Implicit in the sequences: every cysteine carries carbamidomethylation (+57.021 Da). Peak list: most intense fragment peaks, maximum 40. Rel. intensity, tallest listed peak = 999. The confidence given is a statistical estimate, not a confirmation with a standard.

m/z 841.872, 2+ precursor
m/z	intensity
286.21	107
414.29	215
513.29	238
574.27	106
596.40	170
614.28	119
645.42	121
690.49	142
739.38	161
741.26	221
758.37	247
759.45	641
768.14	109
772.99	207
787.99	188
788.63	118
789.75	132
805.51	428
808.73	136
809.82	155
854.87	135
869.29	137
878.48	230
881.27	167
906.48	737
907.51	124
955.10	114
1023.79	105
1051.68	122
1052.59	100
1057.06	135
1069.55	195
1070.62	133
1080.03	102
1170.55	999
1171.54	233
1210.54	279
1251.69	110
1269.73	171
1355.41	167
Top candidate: [+27.9949]-AGEQVTYTCATYYK
How sure: 0.90
PTMs: formylation on the N-terminus
Theoretical neutral mass: 1681.7294 Da
Explained intensity: 63%
Protein match: Complement factor H (CFH, P08603)
Location: 1010-1023
Species: Homo sapiens
Assignments:
286.21	107	b(3)
414.29	215	b(4)
513.29	238	b(5)
574.27	106	y(4)
596.40	170	b(6)-H2O
614.28	119	b(6)
645.42	121	y(5)
690.49	142	n/a
739.38	161	n/a
741.26	221	n/a
758.37	247	n/a
759.45	641	b(7)-H2O
768.14	109	n/a
772.99	207	n/a
787.99	188	n/a
788.63	118	n/a
789.75	132	n/a
805.51	428	y(6)
808.73	136	n/a
809.82	155	n/a
854.87	135	n/a
869.29	137	n/a
878.48	230	b(8)
881.27	167	n/a
906.48	737	y(7)
907.51	124	y(7) isotope
955.10	114	n/a
1023.79	105	n/a
1051.68	122	n/a
1052.59	100	n/a
1057.06	135	n/a
1069.55	195	y(8)
1070.62	133	y(8) isotope
1080.03	102	n/a
1170.55	999	y(9)
1171.54	233	y(9) isotope
1210.54	279	b(11)
1251.69	110	y(10)-H2O
1269.73	171	y(10)
1355.41	167	n/a

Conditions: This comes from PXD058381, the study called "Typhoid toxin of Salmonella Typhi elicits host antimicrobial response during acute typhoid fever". Derived from Homo sapiens. Sample conditions: material: blood plasma, immunodepleted of 14 abundant proteins. The protein sample was treated with trypsin for digestion. The mass spectrometer used was LTQ Orbitrap Elite, with CID as the fragmentation method. Low-resolution MS/MS; allow 0.5 m/z on fragment masses.